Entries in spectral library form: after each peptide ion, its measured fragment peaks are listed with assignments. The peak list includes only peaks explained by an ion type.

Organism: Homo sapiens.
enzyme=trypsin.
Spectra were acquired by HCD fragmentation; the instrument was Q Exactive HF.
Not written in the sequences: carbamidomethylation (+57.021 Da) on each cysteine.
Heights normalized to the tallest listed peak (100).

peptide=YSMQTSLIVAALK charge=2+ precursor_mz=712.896
• 101.071=16 "imm. Q"
• 104.053=72 "imm. M"
• 129.102=33 "y(1)-H2O"
• 130.086=13 "y(1)-NH3"
• 136.076=100 "imm. Y"
• 147.113=35 "y(1)"
• 223.107=34 "a(2)"
• 233.091=18 "b(2)-H2O"
• 242.149=6 "VAA internal"
• 251.102=38 "b(2)"
• 260.195=18 "y(2)"
• 331.232=11 "y(3)"
• 364.132=13 "b(3)-H2O"
• 402.272=23 "y(4)"
• 501.340=24 "y(5)"
• 513.319=7 "y(10)-H2O(2+)"
• 614.418=13 "y(6)"
• 727.503=10 "y(7)"
• 814.540=29 "y(8)"
• 906.453=9 "b(8)-H2O"
• 915.590=51 "y(9)"
• 1026.610=15 "y(10)-NH3"
• 1043.657=22 "y(10)"
• 1174.671=16 "y(11)"
• 1261.703=7 "y(12)"
Chance of being right: 99%

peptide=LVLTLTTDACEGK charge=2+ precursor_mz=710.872
• 102.055=13 "imm. E"
• 129.102=53 "y(1)-H2O"
• 130.086=23 "y(1)-NH3"
• 147.113=52 "y(1)"
• 185.165=97 "a(2)"
• 187.107=31 "y(2)-NH3"
• 213.160=100 "b(2)"
• 326.244=14 "b(3)"
• 409.281=20 "b(4)-H2O"
• 493.205=12 "y(4)"
• 564.244=20 "y(5)"
• 679.269=12 "y(6)"
• 780.317=26 "y(7)"
• 881.367=57 "y(8)"
• 994.455=32 "y(9)"
• 1095.496=43 "y(10)"
• 1208.584=53 "y(11)"
Chance of being right: 99%

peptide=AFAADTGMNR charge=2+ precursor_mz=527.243
• 104.053=24 "imm. M"
• 112.087=6 "imm. R-NH3"
• 120.081=100 "imm. F"
• 175.119=45 "y(1)"
• 191.118=84 "a(2)"
• 219.113=60 "b(2)"
• 258.110=5 "AAD internal"
• 290.150=25 "b(3)"
• 477.225=14 "y(4)"
• 578.272=43 "y(5)"
• 693.294=34 "y(6)"
• 764.335=41 "y(7)"
• 835.372=63 "y(8)"
Chance of being right: 99%

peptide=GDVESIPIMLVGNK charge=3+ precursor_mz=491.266
• 102.055=33 "imm. E"
• 104.053=55 "imm. M"
• 129.102=84 "y(1)-H2O"
• 130.086=18 "y(1)-NH3"
• 145.061=12 "a(2)"
• 147.113=42 "y(1)"
• 173.056=24 "b(2)"
• 244.131=23 "a(3)"
• 261.157=41 "y(2)"
• 272.122=19 "b(3)"
• 298.140=22 "VES-H2O internal"
• 316.150=15 "VES internal"
• 318.177=65 "y(3)"
• 342.186=18 "PIM internal"
• 417.245=79 "y(4)"
• 436.256=19 "y(8)(2+)"
• 455.267=9 "IPIM internal"
• 530.329=85 "y(5)"
• 583.267=17 "b(6)-H2O"
• 601.279=14 "b(6)"
• 661.370=100 "y(6)"
• 680.325=13 "b(7)-H2O"
• 774.452=22 "y(7)"
• 871.508=52 "y(8)"
Chance of being right: 99%

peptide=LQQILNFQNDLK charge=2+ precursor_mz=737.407
• 101.071=35 "imm. Q"
• 120.081=40 "imm. F"
• 129.102=35 "y(1)-H2O"
• 130.086=18 "y(1)-NH3"
• 147.113=34 "y(1)"
• 214.154=9 "a(2)"
• 225.122=11 "b(2)-NH3"
• 242.149=41 "b(2)"
• 260.197=12 "y(2)"
• 341.218=35 "ILN internal"
• 353.181=8 "b(3)-NH3"
• 370.208=22 "b(3)"
• 375.225=11 "y(3)"
• 483.293=5 "b(4)"
• 489.268=8 "y(4)"
• 599.316=6 "y(5)-H2O"
• 617.331=7 "y(5)"
• 764.395=14 "y(6)"
• 861.403=10 "y(7)-NH3"
• 878.436=100 "y(7)"
• 991.521=63 "y(8)"
• 1104.605=19 "y(9)"
• 1215.639=12 "y(10)-NH3"
• 1232.673=15 "y(10)"
Chance of being right: 99%